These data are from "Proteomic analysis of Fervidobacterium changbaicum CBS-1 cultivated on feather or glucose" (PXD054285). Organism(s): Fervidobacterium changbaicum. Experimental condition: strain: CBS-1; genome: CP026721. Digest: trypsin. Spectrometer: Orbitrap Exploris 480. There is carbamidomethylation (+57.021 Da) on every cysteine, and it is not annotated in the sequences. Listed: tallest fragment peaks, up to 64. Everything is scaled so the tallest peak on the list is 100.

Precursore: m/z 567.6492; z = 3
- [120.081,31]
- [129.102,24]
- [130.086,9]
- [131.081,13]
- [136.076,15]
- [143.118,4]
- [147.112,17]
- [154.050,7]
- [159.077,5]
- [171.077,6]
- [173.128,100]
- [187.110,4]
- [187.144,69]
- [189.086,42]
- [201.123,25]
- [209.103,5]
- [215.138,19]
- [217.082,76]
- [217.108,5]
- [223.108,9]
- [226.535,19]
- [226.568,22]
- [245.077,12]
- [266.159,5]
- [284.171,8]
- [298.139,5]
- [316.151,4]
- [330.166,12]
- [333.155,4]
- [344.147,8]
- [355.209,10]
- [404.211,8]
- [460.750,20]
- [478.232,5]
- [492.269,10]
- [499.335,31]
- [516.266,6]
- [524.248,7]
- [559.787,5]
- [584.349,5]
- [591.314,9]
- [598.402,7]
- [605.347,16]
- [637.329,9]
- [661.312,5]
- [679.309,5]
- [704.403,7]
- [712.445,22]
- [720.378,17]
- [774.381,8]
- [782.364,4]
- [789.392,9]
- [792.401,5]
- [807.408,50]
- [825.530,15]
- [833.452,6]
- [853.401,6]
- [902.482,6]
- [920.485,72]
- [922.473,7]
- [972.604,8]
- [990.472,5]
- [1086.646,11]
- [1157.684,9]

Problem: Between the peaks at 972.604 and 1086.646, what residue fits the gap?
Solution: The spacing of 114.042 matches asparagine (N), whose residue mass is 114.043.

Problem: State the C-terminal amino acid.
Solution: Lysine, K.

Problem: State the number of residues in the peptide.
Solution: The peptide is 15 residues long.

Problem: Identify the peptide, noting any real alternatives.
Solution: {"TVEDVANFLNVPVRK": "99%"}

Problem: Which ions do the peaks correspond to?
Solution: 120.081 = Imm-F | 129.102 = y1-H2O | 130.086 = y1-NH3 | 147.112 = y1 | 173.128 = a2 | 201.123 = b2 | 330.166 = b3 | 333.155 = ANF internal | 344.147 = VED internal | 499.335 = y4 | 598.402 = y5 | 712.445 = y6 | 825.530 = y7 | 972.604 = y8 | 1086.646 = y9 | 1157.684 = y10

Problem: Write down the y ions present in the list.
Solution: y1, y4, y5, y6, y7, y8, y9 and y10.

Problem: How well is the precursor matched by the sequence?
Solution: The expected m/z is 567.6492, making the error 0.0 ppm.

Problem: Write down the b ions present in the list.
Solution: b2 and b3.

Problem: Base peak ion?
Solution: The signal at m/z 173.128 corresponds to a2, namely the first 2 residues (TV), charge 1+, minus CO.